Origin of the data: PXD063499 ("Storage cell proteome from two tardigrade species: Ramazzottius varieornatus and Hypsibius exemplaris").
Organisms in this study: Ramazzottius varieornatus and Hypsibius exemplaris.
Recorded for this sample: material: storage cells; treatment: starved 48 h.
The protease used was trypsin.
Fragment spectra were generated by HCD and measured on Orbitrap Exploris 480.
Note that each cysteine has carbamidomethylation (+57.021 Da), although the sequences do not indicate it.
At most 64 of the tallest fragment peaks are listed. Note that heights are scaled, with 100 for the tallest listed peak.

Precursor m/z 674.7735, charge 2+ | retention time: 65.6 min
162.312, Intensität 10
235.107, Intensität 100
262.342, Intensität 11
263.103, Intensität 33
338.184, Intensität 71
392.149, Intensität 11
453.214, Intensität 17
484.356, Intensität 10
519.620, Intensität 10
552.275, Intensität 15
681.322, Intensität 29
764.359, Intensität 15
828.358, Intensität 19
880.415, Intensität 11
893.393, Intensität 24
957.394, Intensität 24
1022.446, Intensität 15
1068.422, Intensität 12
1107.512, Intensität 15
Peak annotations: y2 +YR at 338.184; y3 +D at 453.214; y4 +V at 552.275; y5 +E at 681.322; y6 +M(ox) at 828.358; y7 +E at 957.394; b2 +DF at 263.103; b3 +E at 392.149; y6-CH4SO at 764.359; y8-CH4SO at 1022.446; y8-H2O at 1068.422; a2 at 235.107
Top hit: DFEEM(ox)EVDYR (99%)
Calculated monoisotopic mass: 1347.5289 Da
Precursor error: +2.6 ppm
Explained intensity: 80%
Bonds covered: 7 of 9
Protein match: Pantothenate kinase 1 (BV898_13176, A0A1W0WBJ4)
Residues: 123-132